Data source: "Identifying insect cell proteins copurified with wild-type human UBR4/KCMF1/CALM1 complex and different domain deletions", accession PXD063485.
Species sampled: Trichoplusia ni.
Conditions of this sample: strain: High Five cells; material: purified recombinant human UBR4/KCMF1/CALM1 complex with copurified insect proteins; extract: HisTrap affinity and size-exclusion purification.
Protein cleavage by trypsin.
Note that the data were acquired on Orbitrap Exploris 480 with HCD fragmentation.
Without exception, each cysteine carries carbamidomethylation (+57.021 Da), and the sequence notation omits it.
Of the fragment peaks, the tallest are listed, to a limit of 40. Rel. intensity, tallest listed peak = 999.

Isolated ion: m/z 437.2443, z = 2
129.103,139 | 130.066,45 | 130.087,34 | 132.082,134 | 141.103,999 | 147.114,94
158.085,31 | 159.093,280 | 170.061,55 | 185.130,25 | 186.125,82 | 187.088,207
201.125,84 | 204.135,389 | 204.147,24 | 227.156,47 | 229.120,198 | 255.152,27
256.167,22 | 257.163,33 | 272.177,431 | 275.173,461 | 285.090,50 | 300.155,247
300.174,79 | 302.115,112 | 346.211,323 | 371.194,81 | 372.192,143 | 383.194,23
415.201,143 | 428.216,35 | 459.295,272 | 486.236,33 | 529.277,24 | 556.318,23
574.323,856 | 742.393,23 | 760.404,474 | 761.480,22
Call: LWDLAAGK (0.99)
PTMs: none | Calculated monoisotopic mass: 872.4756 Da | Mass error: -1.8 ppm | Explained intensity: 75% | Cleavages seen: 7 of 7 | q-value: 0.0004 | Precursor neutral mass: 872.474 Da
Fragment annotation:
* 129.103 = y1-H2O
* 130.087 = y1-NH3
* 147.114 = y1
* 159.093 = Imm-W
* 185.130 = int. LA
* 186.125 = y2-H2O
* 201.125 = int. DL-CO
* 204.135 = y2
* 229.120 = int. DL
* 256.167 = int. LAA
* 257.163 = y3-H2O
* 272.177 = a2
* 275.173 = y3
* 300.155 = int. DLA
* 300.174 = b2
* 302.115 = int. WD
* 346.211 = y4
* 371.194 = int. DLAA
* 372.192 = y7-NH3++
* 415.201 = b3
* 459.295 = y5
* 486.236 = int. WDLA
* 556.318 = y6-H2O
* 574.323 = y6
* 742.393 = y7-H2O
* 760.404 = y7